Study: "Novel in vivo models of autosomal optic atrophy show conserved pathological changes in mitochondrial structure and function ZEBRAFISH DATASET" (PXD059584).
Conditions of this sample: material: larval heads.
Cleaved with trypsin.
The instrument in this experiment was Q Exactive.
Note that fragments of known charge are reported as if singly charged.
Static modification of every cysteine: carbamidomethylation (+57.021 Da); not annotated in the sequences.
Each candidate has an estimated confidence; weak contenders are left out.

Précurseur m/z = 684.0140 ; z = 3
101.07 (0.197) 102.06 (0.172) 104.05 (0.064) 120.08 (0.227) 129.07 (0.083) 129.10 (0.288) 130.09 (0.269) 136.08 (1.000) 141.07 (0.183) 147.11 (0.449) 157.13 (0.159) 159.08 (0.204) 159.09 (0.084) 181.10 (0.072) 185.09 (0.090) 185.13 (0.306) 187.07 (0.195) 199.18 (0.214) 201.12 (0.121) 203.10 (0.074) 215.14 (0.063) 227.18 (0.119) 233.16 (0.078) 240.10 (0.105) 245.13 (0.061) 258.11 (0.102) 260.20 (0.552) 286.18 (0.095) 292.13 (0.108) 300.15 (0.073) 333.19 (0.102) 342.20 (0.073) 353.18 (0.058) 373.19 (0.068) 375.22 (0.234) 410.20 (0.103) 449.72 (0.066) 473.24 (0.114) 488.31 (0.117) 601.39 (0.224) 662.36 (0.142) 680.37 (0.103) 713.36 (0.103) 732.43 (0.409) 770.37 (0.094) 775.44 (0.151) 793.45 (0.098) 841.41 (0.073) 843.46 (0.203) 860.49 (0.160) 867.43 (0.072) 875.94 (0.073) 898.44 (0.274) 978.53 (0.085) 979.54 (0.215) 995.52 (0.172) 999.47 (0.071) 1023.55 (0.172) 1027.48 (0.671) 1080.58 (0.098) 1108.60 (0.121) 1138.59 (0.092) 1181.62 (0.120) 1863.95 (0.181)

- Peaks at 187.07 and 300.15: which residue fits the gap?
  It works out to 113.08, which fits leucine or isoleucine (L/I) (residue mass 113.08).

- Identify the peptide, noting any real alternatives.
  ADLERQGQEYQMLLDIK [99%]

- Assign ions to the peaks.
  101.07 -> Q immonium, 102.06 -> E immonium, 104.05 -> M immonium, 129.10 -> y1-H2O, 130.09 -> y1-NH3, 136.08 -> Y immonium, 147.11 -> y1, 159.08 -> a2, 187.07 -> b2, 199.18 -> int. LL-CO, 227.18 -> int. LL, 240.10 -> int. QE-H2O, 245.13 -> int. ML, 258.11 -> int. QE, 260.20 -> y2, 292.13 -> int. YQ, 300.15 -> b3, 342.20 -> int. LLD, 373.19 -> int. QML, 375.22 -> y3, 449.72 -> b8++, 473.24 -> int. MLLD, 488.31 -> y4, 601.39 -> y5, 713.36 -> b6, 732.43 -> y6, 770.37 -> b7, 843.46 -> y7-NH3, 860.49 -> y7, 867.43 -> y14-NH3++, 875.94 -> y14++, 898.44 -> b8, 1023.55 -> y8, 1027.48 -> b9, 1863.95 -> y15

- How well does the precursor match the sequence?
  Theory gives m/z 684.0140; the error is then 0.0 ppm.

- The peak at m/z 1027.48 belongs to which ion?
  It is b9 at m/z 1027.48: the first 9 residues (ADLERQGQE), charge 1+.

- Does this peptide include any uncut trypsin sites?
  No cut occurred after R5, so the count is 1.

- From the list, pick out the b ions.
  b2, b3, b6, b7, b8 and b9.